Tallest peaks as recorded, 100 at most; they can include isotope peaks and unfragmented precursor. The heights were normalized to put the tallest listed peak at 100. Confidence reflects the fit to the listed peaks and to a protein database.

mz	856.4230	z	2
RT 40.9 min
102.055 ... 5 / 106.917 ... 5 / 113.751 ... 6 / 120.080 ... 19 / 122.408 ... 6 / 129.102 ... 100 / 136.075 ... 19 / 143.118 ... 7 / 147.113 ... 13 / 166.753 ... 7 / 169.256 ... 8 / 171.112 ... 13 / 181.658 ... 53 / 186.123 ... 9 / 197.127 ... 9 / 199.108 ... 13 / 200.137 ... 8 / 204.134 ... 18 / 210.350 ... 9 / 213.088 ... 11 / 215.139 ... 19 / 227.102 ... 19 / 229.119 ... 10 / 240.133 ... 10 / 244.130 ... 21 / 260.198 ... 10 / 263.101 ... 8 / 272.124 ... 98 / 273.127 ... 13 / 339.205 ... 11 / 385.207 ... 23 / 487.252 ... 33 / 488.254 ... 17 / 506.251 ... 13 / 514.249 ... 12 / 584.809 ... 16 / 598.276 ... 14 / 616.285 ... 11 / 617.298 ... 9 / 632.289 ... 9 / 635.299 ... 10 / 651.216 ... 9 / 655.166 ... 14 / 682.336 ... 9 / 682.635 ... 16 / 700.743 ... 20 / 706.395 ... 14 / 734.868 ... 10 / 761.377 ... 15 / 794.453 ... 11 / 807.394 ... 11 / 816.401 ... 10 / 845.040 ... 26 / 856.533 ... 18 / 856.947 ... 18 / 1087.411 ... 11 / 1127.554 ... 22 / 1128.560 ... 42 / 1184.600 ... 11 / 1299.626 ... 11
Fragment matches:
| m/z | ion |
|---|---|
| 147.113 | y1 +K |
| 204.134 | y2 +G |
| 487.252 | y5 +GPE |
| 616.285 | y6 +E |
| 816.401 | y8 +SI |
| 1127.554 | y11 +PDV |
| 272.124 | b2 +(cam)-VD |
| 385.207 | b3 +I |
| 514.249 | b4 +E |
| 682.336 | b6 +AP |
| 186.123 | y2-H2O |
| 598.276 | y6-H2O |
| 129.102 | a1 |
| 244.130 | a2 |
| 199.108 | internal-PE-CO |
| 213.088 | internal-PD |
| 227.102 | internal-PE |
| 229.119 | internal-DI |
| 102.055 | immonium E |
| 273.127 | b2 13C |
| 488.254 | y5 13C |
Putative peptide: (cam)-VDIEAPDVSIEGPEGK
Reliability: leaning
Other possibilities: VD(cam)IEAPDVSIEGPEGK (doubtful)
Same sequence; the site is what is uncertain.

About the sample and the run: Organism: Mus musculus. Recorded for this sample: material: keratinocytes; genotype: Cre-inducible TurboID-MAP3K1 transgenic. Proteins were digested with trypsin. Instrument: Orbitrap Eclipse, HCD.